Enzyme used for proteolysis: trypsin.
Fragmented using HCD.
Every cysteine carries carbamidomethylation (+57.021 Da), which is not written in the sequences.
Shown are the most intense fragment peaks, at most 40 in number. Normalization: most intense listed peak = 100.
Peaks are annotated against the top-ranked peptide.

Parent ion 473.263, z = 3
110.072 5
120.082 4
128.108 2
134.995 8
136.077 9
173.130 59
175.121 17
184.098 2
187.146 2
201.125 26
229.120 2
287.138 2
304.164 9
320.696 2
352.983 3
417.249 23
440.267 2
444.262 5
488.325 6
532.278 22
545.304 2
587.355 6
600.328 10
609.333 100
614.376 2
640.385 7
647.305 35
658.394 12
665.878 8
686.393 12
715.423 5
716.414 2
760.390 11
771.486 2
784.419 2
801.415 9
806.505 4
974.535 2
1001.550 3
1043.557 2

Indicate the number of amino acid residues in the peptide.
12 amino acid residues.

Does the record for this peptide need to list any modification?
No, nothing to report.

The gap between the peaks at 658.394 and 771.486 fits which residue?
For a gap of 113.092, the match is leucine or isoleucine (L/I), with residue mass 113.084.

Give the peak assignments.
175.121 → y(1)
304.164 → y(2)
417.249 → y(3)
532.278 → y(4)
647.305 → y(5)
760.390 → y(6)
609.333 → y(10)++
665.878 → y(11)++
201.125 → b(2)
444.262 → b(4)
658.394 → b(6)
771.486 → b(7)
287.138 → y(2)-NH3
600.328 → y(10)-H2O++
640.385 → b(6)-H2O
320.696 → b(6)-H2O++
173.130 → a(2)
229.120 → internal LD

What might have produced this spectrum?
{"SLSRLTLDDIER": "99%"}